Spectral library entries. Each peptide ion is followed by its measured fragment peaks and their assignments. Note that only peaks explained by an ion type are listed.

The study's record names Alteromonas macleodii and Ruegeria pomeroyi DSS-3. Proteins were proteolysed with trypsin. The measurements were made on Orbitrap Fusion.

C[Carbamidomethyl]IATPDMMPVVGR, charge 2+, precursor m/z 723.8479
169.133   1 <PV-CO internal>
173.092   4 <AT internal>
175.119   4 <y1>
197.128   2 <PV internal>
201.105   5 <MP-CO internal>
213.087   4 <PD internal>
229.100   6 <MP internal>
232.140   5 <y2>
246.127   100 <a2>
256.111   1 <b2-H2O>
274.121   41 <b2>
296.197   2 <PVV internal>
314.181   2 <y3-NH3>
327.148   3 <b3-H2O>
331.208   3 <y3>
344.127   5 <PDM internal>
345.159   29 <b3>
418.211   1 <a4>
428.196   4 <b4-H2O>
446.207   6 <b4>
475.168   2 <PDMM internal>
501.248   3 <y9++>
510.304   4 <y5-NH3>
527.329   18 <y5>
578.286   2 <y11-H2O++>
658.370   6 <y6>
671.288   1 <PDMMPV internal>
789.410   25 <y7>
904.437   6 <y8>
984.467   2 <y9-NH3>
1001.489   79 <y9>
1102.537   16 <y10>
1155.562   5 <y11-H2O>
1173.574   36 <y11>
Confidence in the match: 0.99

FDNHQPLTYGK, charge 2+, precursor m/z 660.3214
186.123   25 <y2-H2O>
187.107   7 <y2-NH3>
187.144   8 <LT-CO internal>
204.134   100 <y2>
215.138   3 <LT internal>
224.113   4 <NH-CO internal>
235.108   11 <a2>
252.109   32 <NH internal>
263.102   20 <b2>
266.124   26 <HQ internal>
294.181   8 <PLT-H2O internal>
312.191   10 <PLT internal>
367.132   4 <DNH internal>
367.196   65 <y3>
380.167   18 <NHQ internal>
468.247   45 <y4>
472.252   12 <y8++>
475.251   4 <PLTY internal>
486.208   49 <a4>
495.193   8 <DNHQ internal>
514.203   40 <b4>
520.762   3 <y9-NH3++>
529.275   13 <y9++>
578.279   4 <y10-NH3++>
586.789   12 <y10++>
614.266   8 <a5>
624.256   3 <b5-H2O>
625.236   24 <b5-NH3>
642.261   82 <b5>
651.807   8 <parent-NH3++>
652.309   9 <parent-NH3++ iso1>
678.381   96 <y6>
739.311   3 <b6>
788.431   15 <y7-H2O>
806.436   11 <y7>
835.369   3 <b7-NH3>
852.397   10 <b7>
935.431   12 <b8-H2O>
943.498   11 <y8>
953.442   9 <b8>
Confidence in the match: 0.99

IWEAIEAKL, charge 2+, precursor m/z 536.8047
159.091   82 <imm. W>
260.197   40 <y2>
272.176   100 <a2>
300.168   37 <b2>
331.234   27 <y3>
429.212   10 <b3>
442.268   11 <y4-H2O>
460.279   19 <y4>
573.365   13 <y5>
644.395   23 <y6>
755.418   12 <y7-H2O>
773.442   59 <y7>
959.518   17 <y8>
Confidence in the match: 0.99

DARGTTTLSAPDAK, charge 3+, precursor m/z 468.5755
159.077   16 <a2>
200.138   16 <y2-H2O>
201.123   12 <y2-NH3>
218.150   79 <y2>
284.124   30 <APD internal>
333.177   15 <y3>
386.213   14 <ARGT internal>
412.220   13 <y4-H2O>
430.229   100 <y4>
479.232   17 <b10-NH3++>
501.265   25 <y5>
574.289   9 <a6>
584.278   24 <b6-H2O>
588.298   83 <y6>
602.288   22 <b6>
675.341   25 <a7>
685.324   49 <b7-H2O>
701.388   15 <y7>
703.335   51 <b7>
957.458   41 <b10-NH3>
958.458   46 <b10-NH3 iso1>
Confidence in the match: 0.99

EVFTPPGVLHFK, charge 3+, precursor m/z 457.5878
155.081   11 <PG internal>
171.113   23 <TP-CO internal>
181.096   7 <TP-H2O internal>
199.107   10 <TP internal>
201.123   82 <a2>
211.107   12 <b2-H2O>
221.128   41 <FT-CO internal>
223.156   3 <LH-CO internal>
229.118   15 <b2>
231.113   5 <FT-H2O internal>
249.123   23 <FT internal>
251.150   13 <LH internal>
252.134   6 <PPG internal>
254.150   11 <PGV internal>
257.140   7 <HF-CO internal>
276.170   5 <y2-H2O>
285.134   14 <HF internal>
294.181   27 <y2>
350.216   2 <VLH internal>
351.203   9 <PPGV internal>
358.176   8 <b3-H2O>
367.233   4 <PGVL internal>
398.219   9 <LHF internal>
399.237   63 <y7++>
407.239   4 <GVLH internal>
413.231   3 <y3-H2O>
431.240   27 <y3>
447.763   100 <y8++>
459.225   10 <b4-H2O>
464.286   9 <PPGVL internal>
504.292   24 <PGVLH internal>
544.324   15 <y4>
601.345   20 <PPGVLH internal>
643.391   4 <y5>
651.361   14 <PGVLHF internal>
700.411   26 <y6>
797.465   89 <y7>
894.518   19 <y8>
Confidence in the match: 0.99

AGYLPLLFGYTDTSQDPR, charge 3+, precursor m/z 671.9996
158.092   3 <y1-NH3>
171.076   1 <TS-H2O internal>
175.119   18 <y1>
183.149   18 <LP-CO internal>
189.087   2 <TS internal>
193.096   4 <GY-CO internal>
199.180   2 <LL-CO internal>
211.144   22 <LP internal>
217.081   3 <TD internal>
221.092   3 <GY internal>
227.176   2 <LL internal>
233.164   3 <LF-CO internal>
244.093   1 <QD internal>
255.145   3 <y2-NH3>
261.159   2 <LF internal>
264.134   1 <a3>
272.171   100 <y2>
292.129   25 <b3>
324.228   10 <LPL internal>
334.175   1 <GYL internal>
377.216   7 <a4>
405.212   3 <b4>
471.297   2 <PLLF internal>
515.259   3 <y4>
587.354   2 <a6>
602.290   7 <y5>
615.352   4 <b6>
691.379   1 <PLLFGY internal>
703.338   9 <y6>
710.431   9 <b7-H2O>
728.427   3 <b7>
805.400   2 <y14++>
818.364   8 <y7>
919.412   7 <y8>
1121.487   1 <y10-H2O>
1122.486   1 <y10-H2O iso1>
1139.494   4 <y10>
1286.559   4 <y11>
1399.632   1 <y12>
Confidence in the match: 0.99